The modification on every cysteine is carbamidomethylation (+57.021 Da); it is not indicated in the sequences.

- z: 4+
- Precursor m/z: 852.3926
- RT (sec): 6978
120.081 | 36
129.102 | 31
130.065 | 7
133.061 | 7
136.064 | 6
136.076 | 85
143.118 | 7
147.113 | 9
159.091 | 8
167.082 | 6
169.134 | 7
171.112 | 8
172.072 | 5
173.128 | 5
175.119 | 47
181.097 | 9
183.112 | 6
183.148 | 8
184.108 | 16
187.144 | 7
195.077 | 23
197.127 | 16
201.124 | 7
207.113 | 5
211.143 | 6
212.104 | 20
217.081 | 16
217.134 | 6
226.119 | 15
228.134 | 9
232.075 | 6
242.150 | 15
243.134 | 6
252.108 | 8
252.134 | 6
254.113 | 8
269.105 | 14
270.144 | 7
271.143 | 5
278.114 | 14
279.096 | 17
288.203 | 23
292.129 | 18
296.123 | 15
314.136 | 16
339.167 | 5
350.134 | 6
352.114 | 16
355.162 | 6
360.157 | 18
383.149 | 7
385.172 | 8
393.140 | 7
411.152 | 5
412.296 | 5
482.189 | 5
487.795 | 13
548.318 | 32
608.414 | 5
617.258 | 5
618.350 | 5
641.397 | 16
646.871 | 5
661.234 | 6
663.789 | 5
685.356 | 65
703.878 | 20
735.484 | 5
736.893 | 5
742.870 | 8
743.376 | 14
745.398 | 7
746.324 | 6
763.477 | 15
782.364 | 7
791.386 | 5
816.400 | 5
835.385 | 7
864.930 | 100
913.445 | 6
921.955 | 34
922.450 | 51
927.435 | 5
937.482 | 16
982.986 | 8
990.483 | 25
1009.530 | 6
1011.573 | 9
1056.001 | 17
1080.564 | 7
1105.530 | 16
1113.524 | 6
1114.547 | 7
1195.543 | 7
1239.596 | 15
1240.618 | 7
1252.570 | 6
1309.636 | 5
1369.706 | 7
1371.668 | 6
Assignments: 120.081 immonium F; 136.076 immonium Y; 175.119 y_1; 183.148 int. PI-CO; 184.108 a_2; 195.077 b_2-NH3; 211.143 int. PI; 212.104 b_2; 217.081 int. TD; 228.134 int. LN; 232.075 int. CA; 242.150 int. QL; 252.108 int. HN; 269.105 int. MH; 278.114 int. NY; 279.096 int. YD; 292.129 int. YQ; 296.123 b_3-NH3; 314.136 int. PTD; 350.134 int. DAY; 360.157 int. PFD; 383.149 int. MHN; 385.172 int. PTDA; 393.140 int. NYD; 411.152 b_4-NH3; 482.189 b_5-NH3; 548.318 y_4; 685.356 y_11^2+; 742.870 y_12^2+; 743.376 y_12^2+ isotope; 816.400 y_13^2+; 864.930 y_14^2+; 913.445 y_15-NH3^2+; 921.955 y_15^2+; 922.450 y_15^2+ isotope; 937.482 y_7-NH3; 990.483 y_16^2+; 1056.001 y_17^2+; 1113.524 y_18^2+; 1239.596 y_10-NH3; 1369.706 y_11
Assignment: NPTDAYQLNYDMHNPFDICAASYRPIYR via the M+1 peak
Estimated probability: 0.90
Monoisotopic mass: 3404.5343 Da | Explained intensity: 63% | Backbone bonds with an ion: 11 of 27 | Organism: Homo sapiens

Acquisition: The sample comes from Homo sapiens. The sample: strain: primary fibroblasts; material: cell pellet; genotype: wild type; time: 0 days of labeling; growth state: confluent quiescent. Proteins were digested with trypsin. The fragments were produced by HCD.